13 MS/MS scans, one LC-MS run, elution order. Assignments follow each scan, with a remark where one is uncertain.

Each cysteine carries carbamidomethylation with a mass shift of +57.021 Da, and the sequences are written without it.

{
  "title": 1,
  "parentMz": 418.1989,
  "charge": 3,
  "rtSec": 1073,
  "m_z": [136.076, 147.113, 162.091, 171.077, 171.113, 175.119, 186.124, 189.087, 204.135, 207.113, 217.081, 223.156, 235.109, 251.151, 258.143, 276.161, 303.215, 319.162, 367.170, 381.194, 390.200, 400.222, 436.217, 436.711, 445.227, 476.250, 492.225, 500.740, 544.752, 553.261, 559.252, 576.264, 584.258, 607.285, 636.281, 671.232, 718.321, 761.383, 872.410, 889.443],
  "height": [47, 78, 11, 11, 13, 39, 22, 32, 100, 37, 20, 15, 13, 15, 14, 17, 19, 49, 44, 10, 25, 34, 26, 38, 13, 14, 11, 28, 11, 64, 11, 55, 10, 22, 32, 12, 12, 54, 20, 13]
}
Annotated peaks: {"y(1)": 147.113, "int(GK)": 186.124, "int(SE-CO)": 189.087, "a(2)": 207.113, "int(SE)": 217.081, "b(2)": 235.109, "y(2)-H2O": 258.143, "y(8)++": 381.194, "y(4)": 390.200, "y(9)-H2O++": 436.217, "y(9)-NH3++": 436.711, "y(9)++": 445.227, "y(10)-H2O++": 500.740, "y(11)-NH3++": 544.752, "y(11)++": 553.261, "y(6)": 576.264, "y(8)": 761.383, "y(9)-NH3": 872.410, "y(9)": 889.443}
Candidates:
1. FSEQGKGEGGEK | 99%
Bond coverage: 7 of 11; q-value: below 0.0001

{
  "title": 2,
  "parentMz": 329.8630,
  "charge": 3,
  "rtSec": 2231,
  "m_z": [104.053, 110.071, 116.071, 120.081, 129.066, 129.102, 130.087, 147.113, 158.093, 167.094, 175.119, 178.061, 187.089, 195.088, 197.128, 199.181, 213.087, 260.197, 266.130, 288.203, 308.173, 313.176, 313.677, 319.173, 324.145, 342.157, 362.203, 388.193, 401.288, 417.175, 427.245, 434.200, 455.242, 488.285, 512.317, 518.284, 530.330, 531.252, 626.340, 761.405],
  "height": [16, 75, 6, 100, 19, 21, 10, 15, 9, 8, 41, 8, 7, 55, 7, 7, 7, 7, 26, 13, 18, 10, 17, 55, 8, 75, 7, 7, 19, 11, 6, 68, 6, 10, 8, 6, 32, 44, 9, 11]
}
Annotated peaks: {"y(1)-H2O": 129.102, "y(1)-NH3": 130.087, "y(1)": 147.113, "a(2)": 199.181, "y(2)": 260.197, "y(4)": 518.284, "y(6)": 761.405}
Candidates:
1. ILDKEELK | 90%
Bond coverage: 4 of 7; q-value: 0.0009

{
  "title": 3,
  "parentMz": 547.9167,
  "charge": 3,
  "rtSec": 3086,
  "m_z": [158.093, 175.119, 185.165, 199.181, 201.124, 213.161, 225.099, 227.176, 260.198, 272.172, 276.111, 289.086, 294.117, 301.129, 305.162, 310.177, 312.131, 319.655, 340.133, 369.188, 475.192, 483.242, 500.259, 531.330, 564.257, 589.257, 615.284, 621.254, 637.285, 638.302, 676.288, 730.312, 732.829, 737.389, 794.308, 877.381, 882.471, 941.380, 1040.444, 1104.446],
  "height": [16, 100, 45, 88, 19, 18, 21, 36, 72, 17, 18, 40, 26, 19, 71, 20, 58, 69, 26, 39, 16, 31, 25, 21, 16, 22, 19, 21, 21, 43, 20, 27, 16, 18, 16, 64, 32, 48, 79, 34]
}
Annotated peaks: {"y(1)-NH3": 158.093, "y(1)": 175.119, "a(2)": 199.181, "b(2)": 227.176, "int(SSH)": 312.131, "int(SSHY)": 475.192, "y(4)-CH4SO": 500.259, "y(4)": 564.257, "y(9)-CH4SO++": 589.257, "y(5)-CH4SO": 615.284, "y(9)++": 621.254, "y(6)-CH4SO": 730.312, "y(6)": 794.308, "y(7)-CH4SO": 877.381, "y(7)": 941.380, "y(8)-CH4SO": 1040.444, "y(8)": 1104.446}
Candidates:
1. ILSSHYFDDQNM(+15.99)R | 99%
Bond coverage: 7 of 12; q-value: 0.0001

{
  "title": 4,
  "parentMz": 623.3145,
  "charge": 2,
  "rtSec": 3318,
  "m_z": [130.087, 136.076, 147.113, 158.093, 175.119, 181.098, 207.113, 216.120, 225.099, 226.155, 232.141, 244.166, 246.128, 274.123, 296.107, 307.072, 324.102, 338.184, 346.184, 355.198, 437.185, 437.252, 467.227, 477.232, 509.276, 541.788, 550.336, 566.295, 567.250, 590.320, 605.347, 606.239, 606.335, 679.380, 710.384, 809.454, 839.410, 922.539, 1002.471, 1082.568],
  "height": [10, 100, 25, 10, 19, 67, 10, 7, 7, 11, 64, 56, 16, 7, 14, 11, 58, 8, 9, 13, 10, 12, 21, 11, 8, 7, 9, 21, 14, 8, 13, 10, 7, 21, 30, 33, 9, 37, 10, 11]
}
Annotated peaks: {"y(1)-NH3": 130.087, "immonium Y": 136.076, "y(1)": 147.113, "int(SH)": 225.099, "y(2)-H2O": 226.155, "y(2)": 244.166, "int(CI-CO)": 246.128, "int(CI)": 274.123, "a(2)": 296.107, "b(2)": 324.102, "int(SHL)": 338.184, "y(3)-H2O": 355.198, "b(3)": 437.185, "int(IVSH)": 437.252, "int(SHLE)": 467.227, "y(9)++": 541.788, "y(5)-H2O": 605.347, "y(6)": 710.384, "y(7)": 809.454, "y(8)": 922.539, "b(8)": 1002.471, "y(9)": 1082.568}
Candidates:
1. YCIVSHLEPK | 90%
Bond coverage: 6 of 9; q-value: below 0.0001

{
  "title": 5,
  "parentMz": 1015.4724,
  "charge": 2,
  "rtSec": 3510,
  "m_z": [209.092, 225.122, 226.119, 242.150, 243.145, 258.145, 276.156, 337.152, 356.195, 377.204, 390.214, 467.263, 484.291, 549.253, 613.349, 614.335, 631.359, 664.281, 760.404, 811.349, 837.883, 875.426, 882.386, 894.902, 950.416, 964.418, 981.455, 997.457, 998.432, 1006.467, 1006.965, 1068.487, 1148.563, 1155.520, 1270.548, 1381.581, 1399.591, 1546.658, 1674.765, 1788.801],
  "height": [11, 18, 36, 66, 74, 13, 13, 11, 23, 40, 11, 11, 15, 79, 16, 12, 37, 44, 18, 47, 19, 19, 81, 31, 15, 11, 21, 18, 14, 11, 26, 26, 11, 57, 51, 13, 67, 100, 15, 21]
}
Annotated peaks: {"b(2)-NH3": 225.122, "b(2)": 242.150, "int(NK)": 243.145, "y(2)-H2O": 258.145, "y(2)": 276.156, "b(3)": 356.195, "y(3)": 377.204, "int(NKF)": 390.214, "b(4)-NH3": 467.263, "b(4)": 484.291, "y(5)": 549.253, "b(5)-H2O": 613.349, "b(5)-NH3": 614.335, "b(5)": 631.359, "y(6)": 664.281, "b(6)": 760.404, "y(7)": 811.349, "y(15)++": 837.883, "b(7)": 875.426, "y(8)": 882.386, "y(16)++": 894.902, "y(17)-NH3++": 950.416, "y(9)": 981.455, "precursor-H2O++": 1006.467, "precursor-NH3++": 1006.965, "y(10)": 1068.487, "b(10)": 1148.563, "y(11)": 1155.520, "y(12)": 1270.548, "y(13)-H2O": 1381.581, "y(13)": 1399.591, "y(14)": 1546.658, "y(15)": 1674.765, "y(16)": 1788.801}
Candidates:
1. LQNKFEDSSVAFDGDTEK | 99%
Bond coverage: 14 of 17; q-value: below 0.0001

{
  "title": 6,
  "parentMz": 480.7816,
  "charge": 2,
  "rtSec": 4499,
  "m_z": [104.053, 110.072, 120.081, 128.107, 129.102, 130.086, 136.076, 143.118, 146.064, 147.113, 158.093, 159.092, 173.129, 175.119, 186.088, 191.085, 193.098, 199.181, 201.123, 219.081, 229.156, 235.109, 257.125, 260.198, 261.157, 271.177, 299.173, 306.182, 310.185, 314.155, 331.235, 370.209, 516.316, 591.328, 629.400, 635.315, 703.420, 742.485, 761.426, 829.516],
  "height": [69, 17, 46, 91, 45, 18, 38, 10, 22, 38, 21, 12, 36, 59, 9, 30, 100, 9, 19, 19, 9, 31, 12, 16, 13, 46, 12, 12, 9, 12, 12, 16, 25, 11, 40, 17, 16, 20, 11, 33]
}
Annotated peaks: {"immonium M": 104.053, "y(1)-H2O": 129.102, "y(1)-NH3": 130.086, "y(1)": 147.113, "a(2)": 191.085, "b(2)": 219.081, "int(NAA)": 257.125, "y(2)": 260.198, "int(INA)": 299.173, "b(3)-H2O": 314.155, "y(3)": 331.235, "int(INAA)": 370.209, "y(5)": 516.316, "y(6)": 629.400, "y(7)": 742.485, "y(8)": 829.516}
Candidates:
1. MSIINAALK | 99%
Bond coverage: 7 of 8; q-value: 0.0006

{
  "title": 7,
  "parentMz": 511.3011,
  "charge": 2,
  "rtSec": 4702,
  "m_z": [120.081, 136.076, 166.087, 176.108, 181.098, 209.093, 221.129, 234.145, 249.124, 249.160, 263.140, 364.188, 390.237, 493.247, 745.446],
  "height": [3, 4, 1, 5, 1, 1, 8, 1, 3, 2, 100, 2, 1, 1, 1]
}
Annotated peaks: {"immonium Y": 136.076, "y(2)": 234.145, "a(2)": 249.160, "y(4)": 390.237, "y(7)": 745.446}
Candidates:
1. LYEILGVSK | 90%
Bond coverage: 3 of 8; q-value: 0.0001

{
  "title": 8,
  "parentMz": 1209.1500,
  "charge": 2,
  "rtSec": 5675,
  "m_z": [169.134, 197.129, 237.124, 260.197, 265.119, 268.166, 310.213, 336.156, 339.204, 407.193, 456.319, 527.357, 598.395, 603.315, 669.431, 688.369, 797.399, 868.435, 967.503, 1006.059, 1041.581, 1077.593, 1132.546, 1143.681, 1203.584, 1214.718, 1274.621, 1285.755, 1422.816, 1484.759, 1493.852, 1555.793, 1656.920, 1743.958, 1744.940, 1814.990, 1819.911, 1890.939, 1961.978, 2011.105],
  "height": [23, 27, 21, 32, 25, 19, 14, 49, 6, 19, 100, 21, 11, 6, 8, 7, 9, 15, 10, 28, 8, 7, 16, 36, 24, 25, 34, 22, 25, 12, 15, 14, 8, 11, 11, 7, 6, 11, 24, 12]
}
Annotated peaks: {"int(PV-CO)": 169.134, "int(PV)": 197.129, "a(2)": 237.124, "y(2)": 260.197, "b(2)": 265.119, "int(APV)": 268.166, "int(PVL)": 310.213, "b(3)": 336.156, "int(AAPV)": 339.204, "b(4)": 407.193, "y(4)": 456.319, "y(5)": 527.357, "y(6)": 598.395, "b(6)": 603.315, "y(7)": 669.431, "y(20)++": 1006.059, "y(21)++": 1041.581, "b(11)": 1132.546, "y(11)": 1143.681, "b(12)": 1203.584, "y(12)": 1214.718, "b(13)": 1274.621, "y(13)": 1285.755, "y(14)": 1422.816, "b(15)": 1484.759, "y(15)": 1493.852, "y(16)": 1656.920, "y(17)": 1743.958, "y(18)": 1814.990, "b(18)": 1819.911, "b(19)": 1890.939, "b(20)": 1961.978, "y(20)": 2011.105}
Candidates:
1. TYAAPVASYAHAAPLTYAAAPVLK | 99%
Bond coverage: 17 of 23; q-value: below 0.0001

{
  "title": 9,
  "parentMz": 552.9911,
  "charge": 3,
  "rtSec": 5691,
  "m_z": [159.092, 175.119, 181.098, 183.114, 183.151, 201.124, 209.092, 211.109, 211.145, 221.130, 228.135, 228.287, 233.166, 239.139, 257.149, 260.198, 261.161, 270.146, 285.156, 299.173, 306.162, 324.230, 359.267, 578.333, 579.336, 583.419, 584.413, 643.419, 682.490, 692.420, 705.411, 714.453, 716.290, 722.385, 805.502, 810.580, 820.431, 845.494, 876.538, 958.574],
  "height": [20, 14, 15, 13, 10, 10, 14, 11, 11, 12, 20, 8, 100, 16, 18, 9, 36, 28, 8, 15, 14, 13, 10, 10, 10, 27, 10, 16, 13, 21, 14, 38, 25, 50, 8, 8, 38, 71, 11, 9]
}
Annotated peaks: {"b(2)-NH3": 209.092, "y(2)": 260.198, "y(5)": 583.419, "y(6)": 682.490, "b(6)-H2O": 716.290, "y(7)": 810.580}
Candidates:
1. QPYETDIKVPLLIK | 90%
Bond coverage: 4 of 13; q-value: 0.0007
Another precursor seems to contribute: FLMANGLLVK/2 at m/z 553.33, with b(2) 261.161, y(3) 359.267, y(7) 714.453, y(8) 845.494, y(9) 958.574

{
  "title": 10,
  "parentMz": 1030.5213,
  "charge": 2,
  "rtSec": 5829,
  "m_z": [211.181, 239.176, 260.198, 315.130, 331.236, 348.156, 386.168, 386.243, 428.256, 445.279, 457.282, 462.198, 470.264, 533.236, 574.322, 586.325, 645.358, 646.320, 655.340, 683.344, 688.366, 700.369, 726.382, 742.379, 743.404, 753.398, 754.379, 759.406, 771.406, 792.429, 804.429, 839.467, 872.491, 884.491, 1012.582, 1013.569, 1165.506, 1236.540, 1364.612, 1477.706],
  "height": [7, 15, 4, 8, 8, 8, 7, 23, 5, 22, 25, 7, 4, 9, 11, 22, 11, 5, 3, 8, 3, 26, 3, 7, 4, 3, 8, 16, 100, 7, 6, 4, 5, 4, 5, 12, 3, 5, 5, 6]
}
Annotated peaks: {"b(4)": 470.264, "y(5)-NH3": 646.320, "y(9)": 1165.506, "y(10)": 1236.540, "y(11)": 1364.612, "y(12)": 1477.706}
Candidates:
1. VLQEIIQAEEEDVNFQR | 90%
Bond coverage: 5 of 16; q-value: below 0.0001

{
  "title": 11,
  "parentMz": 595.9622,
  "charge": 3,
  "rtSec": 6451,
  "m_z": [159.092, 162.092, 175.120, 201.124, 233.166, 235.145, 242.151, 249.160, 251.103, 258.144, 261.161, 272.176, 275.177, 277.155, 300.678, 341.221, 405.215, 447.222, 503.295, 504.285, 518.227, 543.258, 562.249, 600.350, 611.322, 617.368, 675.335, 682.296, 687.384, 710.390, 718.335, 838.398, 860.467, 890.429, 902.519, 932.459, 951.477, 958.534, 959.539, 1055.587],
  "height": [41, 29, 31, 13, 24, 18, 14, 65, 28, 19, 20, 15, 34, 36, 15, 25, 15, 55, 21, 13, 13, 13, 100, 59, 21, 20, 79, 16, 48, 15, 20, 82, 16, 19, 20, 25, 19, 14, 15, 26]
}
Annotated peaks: {"immonium W": 159.092, "y(2)-H2O": 258.144, "a(2)": 272.176, "y(4)": 447.222, "y(5)": 562.249, "y(6)": 675.335, "y(7)": 838.398, "y(8)": 951.477}
Candidates:
1. LWDGYSLLYIDGNEK | 90%
Bond coverage: 5 of 14; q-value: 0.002
Another precursor seems to contribute: IYLQVIPTGISPTLNR/3 at m/z 595.68, with y(1) 175.120, b(2) 277.155, y(4) 503.295, y(5) 600.350, b(5) 617.368, y(6) 687.384, y(9) 958.534, y(10) 1055.587

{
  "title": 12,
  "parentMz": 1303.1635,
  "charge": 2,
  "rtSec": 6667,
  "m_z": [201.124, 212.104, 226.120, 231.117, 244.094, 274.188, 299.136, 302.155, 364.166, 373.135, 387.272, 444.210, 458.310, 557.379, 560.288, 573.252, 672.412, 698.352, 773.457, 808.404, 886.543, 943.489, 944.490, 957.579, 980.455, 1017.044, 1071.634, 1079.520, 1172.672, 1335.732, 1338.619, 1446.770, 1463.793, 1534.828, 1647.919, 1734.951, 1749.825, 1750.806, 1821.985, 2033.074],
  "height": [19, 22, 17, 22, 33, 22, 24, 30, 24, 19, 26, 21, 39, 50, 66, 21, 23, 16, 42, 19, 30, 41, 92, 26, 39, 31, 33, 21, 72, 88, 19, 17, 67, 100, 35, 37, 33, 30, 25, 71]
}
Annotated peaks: {"b(2)": 201.124, "int(PN)": 212.104, "int(QD)": 244.094, "y(2)": 274.188, "int(PNS)": 299.136, "int(QDE)": 373.135, "y(3)": 387.272, "b(4)": 444.210, "y(4)": 458.310, "y(5)": 557.379, "b(5)": 573.252, "y(6)": 672.412, "y(7)": 773.457, "y(8)": 886.543, "y(9)": 957.579, "y(19)++": 1017.044, "y(10)": 1071.634, "y(11)": 1172.672, "y(12)": 1335.732, "y(13)-NH3": 1446.770, "y(13)": 1463.793, "y(14)": 1534.828, "y(15)": 1647.919, "y(16)": 1734.951, "y(17)": 1821.985, "y(19)": 2033.074}
Candidates:
1. SLQDEPNSSLAQYTNALTDVALVR | 99%
Bond coverage: 19 of 23; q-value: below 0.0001

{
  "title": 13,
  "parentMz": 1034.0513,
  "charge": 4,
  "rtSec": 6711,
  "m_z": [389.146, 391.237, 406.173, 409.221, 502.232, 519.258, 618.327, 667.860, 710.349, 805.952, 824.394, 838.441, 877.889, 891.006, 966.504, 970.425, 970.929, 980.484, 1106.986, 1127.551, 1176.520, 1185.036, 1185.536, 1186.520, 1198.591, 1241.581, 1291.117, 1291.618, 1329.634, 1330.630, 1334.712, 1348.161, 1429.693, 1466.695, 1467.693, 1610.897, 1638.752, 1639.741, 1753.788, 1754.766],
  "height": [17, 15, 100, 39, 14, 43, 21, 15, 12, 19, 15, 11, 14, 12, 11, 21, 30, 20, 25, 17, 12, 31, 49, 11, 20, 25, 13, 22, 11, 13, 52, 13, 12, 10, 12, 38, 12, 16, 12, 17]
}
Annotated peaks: {"y(3)": 391.237, "y(15)++": 805.952, "y(17)++": 891.006, "y(15)": 1610.897}
Candidates:
1. AFQEAFVKVDEEGATAGAFTGLIAVPTSSLSRPPPSLPFK | 60%
2. other | 40%

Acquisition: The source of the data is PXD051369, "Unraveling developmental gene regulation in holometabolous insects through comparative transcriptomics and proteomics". The analysed material came from Bombyx mori. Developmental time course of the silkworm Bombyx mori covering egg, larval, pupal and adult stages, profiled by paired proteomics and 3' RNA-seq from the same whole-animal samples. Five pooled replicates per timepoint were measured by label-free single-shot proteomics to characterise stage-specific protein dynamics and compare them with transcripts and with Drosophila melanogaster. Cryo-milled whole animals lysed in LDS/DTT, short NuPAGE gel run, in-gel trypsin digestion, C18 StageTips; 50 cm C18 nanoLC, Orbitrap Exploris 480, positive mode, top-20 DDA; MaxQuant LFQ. Conditions of this sample: material: whole animal; time: pupa, day 3 post-pupation; stage: pupa. The digesting enzyme was trypsin. The peptide ions were fragmented by HCD; the mass spectrometer was Orbitrap Exploris 480.